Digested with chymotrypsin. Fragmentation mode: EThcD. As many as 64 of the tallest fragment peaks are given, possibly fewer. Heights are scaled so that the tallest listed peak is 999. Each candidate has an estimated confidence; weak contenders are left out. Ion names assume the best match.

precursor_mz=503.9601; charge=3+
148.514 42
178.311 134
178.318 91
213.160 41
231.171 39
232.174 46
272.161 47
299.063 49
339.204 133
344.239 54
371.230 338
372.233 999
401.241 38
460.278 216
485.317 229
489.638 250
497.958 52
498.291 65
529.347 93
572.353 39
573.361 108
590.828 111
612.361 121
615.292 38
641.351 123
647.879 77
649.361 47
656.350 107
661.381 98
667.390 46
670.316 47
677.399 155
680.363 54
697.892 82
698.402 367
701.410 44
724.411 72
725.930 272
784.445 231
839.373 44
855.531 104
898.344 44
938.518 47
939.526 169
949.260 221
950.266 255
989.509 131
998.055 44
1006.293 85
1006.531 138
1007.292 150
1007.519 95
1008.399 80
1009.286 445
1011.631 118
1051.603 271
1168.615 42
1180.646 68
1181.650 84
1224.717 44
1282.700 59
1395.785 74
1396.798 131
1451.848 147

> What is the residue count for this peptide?
Peptide length = 14 residues.

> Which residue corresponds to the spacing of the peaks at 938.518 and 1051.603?
gap=113.085; residue=leucine or isoleucine (L/I); residue mass=113.084

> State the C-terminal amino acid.
Leucine or isoleucine, written L/I.

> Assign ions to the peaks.
401.241 (y4), 649.361 (y12 2+), 656.350 (z6), 784.445 (z7), 938.518 (z9), 1051.603 (z10), 1180.646 (z11), 590.828 (z11 2+), 641.351 (z12 2+), 697.892 (z13 2+), 213.160 (b2), 460.278 (c4), 573.361 (c5), 855.531 (c8), 1011.631 (c9), 612.361 (c11 2+), 647.879 (c12 2+), 698.402 (c13 2+), 939.526 (z9+H), 1181.650 (z11+H), 1282.700 (z12+H), 1395.785 (z13+H), 572.353 (c5-H), 497.958 (p-H2O 3+), 498.291 (p-H2O 3+ iso1)

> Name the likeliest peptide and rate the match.
VLTEIGPKRDPATL
Confidence: firm, 99%

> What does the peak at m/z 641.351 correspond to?
The signal at m/z 641.351 is annotated z12 2+: the last 12 residues (TEIGPKRDPATL), charge 2+.

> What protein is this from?
Inositol monophosphatase 2 (IMPA2, O14732), residues 170 to 183.